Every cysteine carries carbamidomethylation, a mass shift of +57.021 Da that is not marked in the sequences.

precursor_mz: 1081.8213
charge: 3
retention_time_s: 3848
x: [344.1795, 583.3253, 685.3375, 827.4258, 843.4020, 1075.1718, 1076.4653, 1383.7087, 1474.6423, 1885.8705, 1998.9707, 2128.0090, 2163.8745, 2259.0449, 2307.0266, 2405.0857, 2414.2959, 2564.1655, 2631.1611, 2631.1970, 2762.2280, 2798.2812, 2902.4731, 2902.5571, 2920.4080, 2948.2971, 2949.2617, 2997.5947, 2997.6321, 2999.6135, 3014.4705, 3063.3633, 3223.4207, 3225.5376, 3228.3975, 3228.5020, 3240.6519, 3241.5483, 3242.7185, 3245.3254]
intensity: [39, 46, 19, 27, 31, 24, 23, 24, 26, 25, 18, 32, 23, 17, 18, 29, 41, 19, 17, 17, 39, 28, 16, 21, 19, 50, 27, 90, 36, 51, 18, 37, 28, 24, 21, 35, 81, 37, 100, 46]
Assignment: DADDQIEESDRIKEQILEMENEMWNY
Reliability: high
Other candidates: none
Modified residues: none
Elemental formula: C136H207N35O53S2
Error: +12.4 ppm
Bonds covered: 7 of 25
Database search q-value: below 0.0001
Species: Chryseobacterium nematophagum
Measured neutral mass: 3242.442 Da
Interpreted peaks: 1885.8705: b16; 1998.9707: b17; 2128.0090: b18; 2259.0449: b19; 2631.1611: b22; 2762.2280: b23; 2948.2971: b24; 1474.6423: b24++

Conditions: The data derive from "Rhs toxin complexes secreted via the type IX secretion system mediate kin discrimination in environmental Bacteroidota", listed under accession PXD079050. Organism: Chryseobacterium nematophagum. Sample details: material: culture supernatant (secreted proteins); time: overnight culture; extract: TCA precipitation. Enzymatic digestion was performed using trypsin. The spectra were recorded on timsTOF HT.